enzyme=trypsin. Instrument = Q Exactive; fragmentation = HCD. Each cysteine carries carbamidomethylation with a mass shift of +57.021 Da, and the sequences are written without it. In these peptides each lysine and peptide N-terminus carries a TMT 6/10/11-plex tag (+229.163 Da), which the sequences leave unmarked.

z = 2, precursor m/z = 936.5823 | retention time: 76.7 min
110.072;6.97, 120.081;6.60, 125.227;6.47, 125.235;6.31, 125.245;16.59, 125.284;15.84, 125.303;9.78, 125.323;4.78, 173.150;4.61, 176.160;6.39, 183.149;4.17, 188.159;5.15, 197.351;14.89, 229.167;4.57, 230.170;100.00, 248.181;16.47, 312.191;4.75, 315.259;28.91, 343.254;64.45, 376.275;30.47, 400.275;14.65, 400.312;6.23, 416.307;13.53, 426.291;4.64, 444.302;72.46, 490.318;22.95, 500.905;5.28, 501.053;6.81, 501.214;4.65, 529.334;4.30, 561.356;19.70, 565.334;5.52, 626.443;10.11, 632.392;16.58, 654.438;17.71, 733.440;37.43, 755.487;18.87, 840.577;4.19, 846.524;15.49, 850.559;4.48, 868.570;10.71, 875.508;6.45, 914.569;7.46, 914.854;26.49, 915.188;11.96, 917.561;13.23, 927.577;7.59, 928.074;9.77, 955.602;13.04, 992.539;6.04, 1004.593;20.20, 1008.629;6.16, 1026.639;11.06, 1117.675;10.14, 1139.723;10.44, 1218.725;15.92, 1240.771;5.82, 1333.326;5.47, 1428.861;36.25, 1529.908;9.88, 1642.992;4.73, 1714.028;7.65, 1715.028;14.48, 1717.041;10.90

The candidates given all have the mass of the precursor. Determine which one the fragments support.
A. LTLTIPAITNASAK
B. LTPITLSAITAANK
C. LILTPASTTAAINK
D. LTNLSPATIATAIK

B.

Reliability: firm
Ion assignments:
m/z 230.170: whole tag
m/z 444.302: b2
m/z 343.254: b1
m/z 733.440: y5
m/z 1428.861: y12
m/z 376.275: y1
m/z 315.259: a1
m/z 490.318: y2
m/z 1004.593: y8
m/z 561.356: y3
m/z 755.487: b5
m/z 654.438: b4
m/z 632.392: y4
m/z 1218.725: y10
m/z 846.524: y6
m/z 416.307: a2
m/z 917.561: y7
m/z 955.602: b7
m/z 1026.639: b8
m/z 868.570: b6
m/z 1139.723: b9
m/z 1117.675: y9
m/z 626.443: a4
m/z 1529.908: y13
m/z 928.074: precursor-17^2
m/z 927.577: precursor-18^2
m/z 1008.629: b8-18
m/z 1240.771: b10
m/z 312.191: TPI internal
m/z 426.291: b2-18
m/z 850.559: b6-18
m/z 840.577: a6